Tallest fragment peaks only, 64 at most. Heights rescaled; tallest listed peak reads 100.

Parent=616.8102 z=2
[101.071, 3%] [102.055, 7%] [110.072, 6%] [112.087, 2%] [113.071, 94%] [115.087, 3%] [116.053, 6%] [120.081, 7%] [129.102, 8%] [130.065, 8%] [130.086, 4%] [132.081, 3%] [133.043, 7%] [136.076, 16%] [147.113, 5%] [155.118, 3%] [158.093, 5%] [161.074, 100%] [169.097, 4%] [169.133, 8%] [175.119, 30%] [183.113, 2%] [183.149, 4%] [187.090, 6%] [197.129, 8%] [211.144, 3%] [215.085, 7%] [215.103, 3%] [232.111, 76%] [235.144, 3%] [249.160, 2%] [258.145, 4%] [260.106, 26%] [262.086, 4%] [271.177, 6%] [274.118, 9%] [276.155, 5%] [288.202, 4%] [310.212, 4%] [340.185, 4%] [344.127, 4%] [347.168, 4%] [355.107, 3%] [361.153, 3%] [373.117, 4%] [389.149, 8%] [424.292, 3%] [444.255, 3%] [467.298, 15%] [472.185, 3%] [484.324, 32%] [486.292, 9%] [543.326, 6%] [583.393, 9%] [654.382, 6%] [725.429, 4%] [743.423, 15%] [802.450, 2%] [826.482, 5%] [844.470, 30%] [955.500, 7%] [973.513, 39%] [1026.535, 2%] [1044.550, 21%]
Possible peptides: {"[Carbamidomethyl]-MAETC[Carbamidomethyl]VPVLR": "leaning", "M[Carbamidomethyl]AETC[Carbamidomethyl]VPVLR": "doubtful"}
The doubt is over which residue is modified.
Protein's organism: Rattus norvegicus
Measured neutral mass: 1231.606 Da
Assignments, assuming the first: 102.055 immonium E, 112.087 immonium R-17, 133.043 immonium C(cam), 158.093 y1-17, 161.074 a1, 169.133 VP-28 internal, 175.119 y1, 197.129 VP internal, 232.111 a2, 260.106 b2, 262.086 TC[Carbamidomethyl] internal, 271.177 y2-17, 288.202 y2, 310.212 PVL internal, 361.153 a3, 389.149 b3, 467.298 y4-17, 472.185 b4-18, 484.324 y4, 583.393 y5, 743.423 y6, 844.470 y7, 955.500 y8-18, 973.513 y8, 1026.535 y9-18, 1044.550 y9

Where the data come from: The sample derives from Rattus norvegicus. The peptides come from proteins digested with trypsin.